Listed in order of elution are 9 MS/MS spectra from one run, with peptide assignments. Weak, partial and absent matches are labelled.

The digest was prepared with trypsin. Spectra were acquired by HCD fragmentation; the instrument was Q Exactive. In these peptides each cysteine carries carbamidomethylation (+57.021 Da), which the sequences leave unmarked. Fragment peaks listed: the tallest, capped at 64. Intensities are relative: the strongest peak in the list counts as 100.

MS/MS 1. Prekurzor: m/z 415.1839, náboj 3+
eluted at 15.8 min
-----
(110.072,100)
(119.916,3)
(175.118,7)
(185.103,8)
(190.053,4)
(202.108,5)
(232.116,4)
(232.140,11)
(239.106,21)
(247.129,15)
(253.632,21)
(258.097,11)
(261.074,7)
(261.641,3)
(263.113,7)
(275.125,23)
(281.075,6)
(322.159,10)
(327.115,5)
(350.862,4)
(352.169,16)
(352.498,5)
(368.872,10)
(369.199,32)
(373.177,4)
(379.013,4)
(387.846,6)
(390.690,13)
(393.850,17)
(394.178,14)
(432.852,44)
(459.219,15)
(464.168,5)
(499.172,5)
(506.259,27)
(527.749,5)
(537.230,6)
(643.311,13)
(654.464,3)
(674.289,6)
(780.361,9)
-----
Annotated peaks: no assignments
Possible sequences: no reliable match
Observed mass: 1242.530 Da

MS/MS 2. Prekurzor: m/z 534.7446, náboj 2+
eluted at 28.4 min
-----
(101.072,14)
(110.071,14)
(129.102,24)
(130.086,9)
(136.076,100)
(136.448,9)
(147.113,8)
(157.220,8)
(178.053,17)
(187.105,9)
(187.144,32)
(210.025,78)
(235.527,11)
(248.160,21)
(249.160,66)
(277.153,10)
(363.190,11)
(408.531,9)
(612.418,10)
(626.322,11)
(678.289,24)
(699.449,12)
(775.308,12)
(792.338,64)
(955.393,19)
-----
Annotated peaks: 136.076 imm Y, 249.160 a2, 792.338 y7, 678.289 y6, 129.102 y1-H2O, 248.160 y2, 955.393 y8, 775.308 y7-NH3, 363.190 y3, 277.153 b2, 130.086 y1-NH3, 147.113 y1
Possible sequences:
  LYNAEDDTK 98%
Mods: none | Precursor mass error: -2.3 ppm | Bonds covered: 6 of 8 | Observed mass: 1067.475 Da | Residues the ladder does not order: A4-D6

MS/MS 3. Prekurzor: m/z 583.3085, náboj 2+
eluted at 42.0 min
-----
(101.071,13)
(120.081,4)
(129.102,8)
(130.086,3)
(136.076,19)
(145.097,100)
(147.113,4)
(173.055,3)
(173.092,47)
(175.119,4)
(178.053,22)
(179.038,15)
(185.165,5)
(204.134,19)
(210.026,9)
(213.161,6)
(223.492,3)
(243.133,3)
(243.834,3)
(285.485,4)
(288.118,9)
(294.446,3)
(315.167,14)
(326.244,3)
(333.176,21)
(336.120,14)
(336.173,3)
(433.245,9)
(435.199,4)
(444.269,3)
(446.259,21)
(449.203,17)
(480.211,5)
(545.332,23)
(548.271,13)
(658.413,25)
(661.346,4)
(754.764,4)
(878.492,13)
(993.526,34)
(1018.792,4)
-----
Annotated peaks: 145.097 a2, 173.092 b2, 993.526 y9, 658.413 y6, 545.332 y5, 446.259 y4, 333.176 y3, 136.076 imm Y, 204.134 y2, 449.203 int(DGYI), 336.120 int(DGY), 315.167 y3-H2O, 878.492 y8, 433.245 int(GYIV), 288.118 b3, 129.102 y1-H2O, 213.161 int(IV), 185.165 int(IV-CO), 147.113 y1, 243.133 int(IE), 173.055 int(DG), 326.244 int(IVI), 130.086 y1-NH3
Possible sequences:
  TADGYIVIEGK 98%
Mods: none | Precursor mass error: -0.2 ppm | Bonds covered: 8 of 10 | Observed mass: 1164.602 Da | Residues the ladder does not order: T1-A2, G4-Y5

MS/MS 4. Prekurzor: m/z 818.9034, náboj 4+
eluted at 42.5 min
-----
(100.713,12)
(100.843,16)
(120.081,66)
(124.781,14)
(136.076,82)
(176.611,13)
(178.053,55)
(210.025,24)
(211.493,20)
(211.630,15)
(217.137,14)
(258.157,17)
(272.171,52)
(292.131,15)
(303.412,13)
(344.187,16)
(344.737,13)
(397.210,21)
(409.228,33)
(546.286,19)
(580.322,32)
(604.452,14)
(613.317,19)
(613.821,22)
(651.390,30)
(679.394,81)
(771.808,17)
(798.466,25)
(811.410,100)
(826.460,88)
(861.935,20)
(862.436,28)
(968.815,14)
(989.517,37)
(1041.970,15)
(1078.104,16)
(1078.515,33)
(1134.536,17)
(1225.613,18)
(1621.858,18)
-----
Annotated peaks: no assignments
Possible sequences: no confident match
Observed mass: 3271.584 Da

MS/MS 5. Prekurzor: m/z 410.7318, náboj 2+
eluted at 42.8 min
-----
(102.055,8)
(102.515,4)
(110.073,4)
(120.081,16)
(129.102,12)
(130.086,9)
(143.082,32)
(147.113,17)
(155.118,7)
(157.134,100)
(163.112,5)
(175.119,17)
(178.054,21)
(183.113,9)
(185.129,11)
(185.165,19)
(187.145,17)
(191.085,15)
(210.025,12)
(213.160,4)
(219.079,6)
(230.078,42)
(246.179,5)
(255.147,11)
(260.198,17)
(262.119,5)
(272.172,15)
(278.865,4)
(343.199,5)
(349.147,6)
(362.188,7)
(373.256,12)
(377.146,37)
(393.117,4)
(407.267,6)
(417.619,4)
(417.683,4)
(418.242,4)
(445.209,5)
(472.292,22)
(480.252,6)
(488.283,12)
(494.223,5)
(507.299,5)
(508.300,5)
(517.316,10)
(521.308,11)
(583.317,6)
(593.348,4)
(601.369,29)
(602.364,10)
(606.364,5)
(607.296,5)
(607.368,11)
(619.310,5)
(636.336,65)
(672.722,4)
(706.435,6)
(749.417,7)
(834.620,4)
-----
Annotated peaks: 157.134 a2, 636.336 y5, 377.146 int(DNF), 260.198 y2, 147.113 y1, 120.081 imm F, 129.102 y1-H2O, 185.129 b2, 521.308 y4, 130.086 y1-NH3, 749.417 y6, 407.267 y3, 619.310 y5-NH3
Possible sequences:
  AIDNFLK 95%
Mods: none | Precursor mass error: -0.0 ppm | Bonds covered: 6 of 6 | Observed mass: 819.449 Da | Residues the ladder does not order: none

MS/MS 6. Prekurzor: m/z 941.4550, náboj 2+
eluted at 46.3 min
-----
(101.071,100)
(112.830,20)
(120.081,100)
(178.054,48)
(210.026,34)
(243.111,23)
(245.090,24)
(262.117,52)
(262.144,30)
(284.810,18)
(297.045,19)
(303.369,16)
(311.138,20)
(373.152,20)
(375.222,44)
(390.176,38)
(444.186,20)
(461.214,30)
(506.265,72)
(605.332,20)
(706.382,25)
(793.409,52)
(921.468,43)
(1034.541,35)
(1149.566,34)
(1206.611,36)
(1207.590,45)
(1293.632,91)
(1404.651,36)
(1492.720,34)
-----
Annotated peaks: no assignments
Possible sequences: unidentified
Observed mass: 1880.895 Da

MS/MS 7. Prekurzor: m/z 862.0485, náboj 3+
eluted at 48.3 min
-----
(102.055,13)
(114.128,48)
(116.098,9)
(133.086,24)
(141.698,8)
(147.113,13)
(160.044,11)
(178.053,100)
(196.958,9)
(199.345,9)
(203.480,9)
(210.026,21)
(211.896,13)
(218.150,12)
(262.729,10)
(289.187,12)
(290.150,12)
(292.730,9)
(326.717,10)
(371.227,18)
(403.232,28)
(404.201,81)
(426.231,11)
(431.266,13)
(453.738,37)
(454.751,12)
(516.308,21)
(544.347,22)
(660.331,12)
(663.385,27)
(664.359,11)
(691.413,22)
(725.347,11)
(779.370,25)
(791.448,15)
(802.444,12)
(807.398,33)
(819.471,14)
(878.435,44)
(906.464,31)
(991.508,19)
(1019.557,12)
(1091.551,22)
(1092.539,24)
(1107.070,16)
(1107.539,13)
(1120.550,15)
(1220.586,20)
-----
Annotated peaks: no assignments
Possible sequences: no confident match
Observed mass: 2583.124 Da

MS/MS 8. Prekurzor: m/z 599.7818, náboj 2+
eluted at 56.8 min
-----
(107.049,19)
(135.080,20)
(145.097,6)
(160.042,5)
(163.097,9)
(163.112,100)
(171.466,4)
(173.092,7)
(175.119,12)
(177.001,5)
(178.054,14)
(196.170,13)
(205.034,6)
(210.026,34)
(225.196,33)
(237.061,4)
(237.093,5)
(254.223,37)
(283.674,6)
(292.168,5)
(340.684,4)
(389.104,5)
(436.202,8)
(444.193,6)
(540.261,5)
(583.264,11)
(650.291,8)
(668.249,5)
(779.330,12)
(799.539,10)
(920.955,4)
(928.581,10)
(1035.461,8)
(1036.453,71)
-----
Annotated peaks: no assignments
Possible sequences: no reliable match
Observed mass: 1197.549 Da

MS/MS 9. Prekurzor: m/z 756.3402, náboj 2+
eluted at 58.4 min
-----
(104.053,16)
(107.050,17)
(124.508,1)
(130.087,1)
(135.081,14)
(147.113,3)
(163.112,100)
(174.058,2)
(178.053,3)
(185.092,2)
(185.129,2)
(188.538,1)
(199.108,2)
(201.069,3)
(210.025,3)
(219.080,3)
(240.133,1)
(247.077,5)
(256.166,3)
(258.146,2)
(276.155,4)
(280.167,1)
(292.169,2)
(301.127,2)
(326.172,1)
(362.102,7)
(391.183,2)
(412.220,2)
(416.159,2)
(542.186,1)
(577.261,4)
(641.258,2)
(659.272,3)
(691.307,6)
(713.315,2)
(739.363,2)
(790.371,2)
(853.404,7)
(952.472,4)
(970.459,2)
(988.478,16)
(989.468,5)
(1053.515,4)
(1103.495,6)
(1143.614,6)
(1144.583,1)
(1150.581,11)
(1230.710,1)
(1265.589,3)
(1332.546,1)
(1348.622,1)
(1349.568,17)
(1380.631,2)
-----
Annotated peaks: no assignments
Possible sequences: not identified
Observed mass: 1510.666 Da